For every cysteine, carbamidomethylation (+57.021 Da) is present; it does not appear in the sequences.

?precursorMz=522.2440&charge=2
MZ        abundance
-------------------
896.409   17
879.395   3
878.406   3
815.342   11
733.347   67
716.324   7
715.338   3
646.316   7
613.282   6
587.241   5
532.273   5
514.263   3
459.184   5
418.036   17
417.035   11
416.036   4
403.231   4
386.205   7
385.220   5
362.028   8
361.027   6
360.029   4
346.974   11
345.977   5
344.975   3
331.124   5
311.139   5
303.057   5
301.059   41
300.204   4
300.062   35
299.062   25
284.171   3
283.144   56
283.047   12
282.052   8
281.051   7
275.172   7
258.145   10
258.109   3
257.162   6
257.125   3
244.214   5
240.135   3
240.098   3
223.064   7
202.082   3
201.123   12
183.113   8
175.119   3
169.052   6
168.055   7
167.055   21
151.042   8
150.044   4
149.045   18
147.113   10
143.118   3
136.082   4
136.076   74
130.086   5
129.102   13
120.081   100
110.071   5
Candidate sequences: {"FYSNEQQK": "confident"}
Chemical formula: C46H66N12O16; Error: +1.4 ppm; Matched intensity: 56%; Backbone bonds with an ion: 7 of 7; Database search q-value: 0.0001; Protein match: 1-phosphatidylinositol 4-kinase (EHI_148700, C4LT40); Protein positions: 527-534; Measured neutral mass: 1042.473 Da; Stretches of unproven order: none
Peak identities: 120.081 immonium F; 129.102 y1-H2O; 130.086 y1-NH3; 136.076 immonium Y; 147.113 y1; 202.082 internal SN; 240.098 internal EQ-H2O; 257.125 internal QQ; 257.162 y2-H2O; 258.109 internal EQ; 258.145 y2-NH3; 275.172 y2; 283.144 a2; 311.139 b2; 331.124 internal SNE; 385.220 y3-H2O; 386.205 y3-NH3; 403.231 y3; 459.184 internal SNEQ; 514.263 y4-H2O; 532.273 y4; 646.316 y5; 715.338 y6-H2O; 716.324 y6-NH3; 733.347 y6; 878.406 y7-H2O; 896.409 y7

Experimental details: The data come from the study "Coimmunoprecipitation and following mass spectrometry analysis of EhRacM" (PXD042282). Taxon: Entamoeba histolytica HM-1:IMSS. The sample: strain: HM-1:IMSS; material: trophozoites; genotype: empty vector (pEhEx-HA mock); treatment: DSP crosslinking; medium: BIS medium; extract: anti-HA co-immunoprecipitation eluate. The enzyme used for digestion was trypsin. Measurements were performed with Orbitrap Fusion Lumos as the instrument.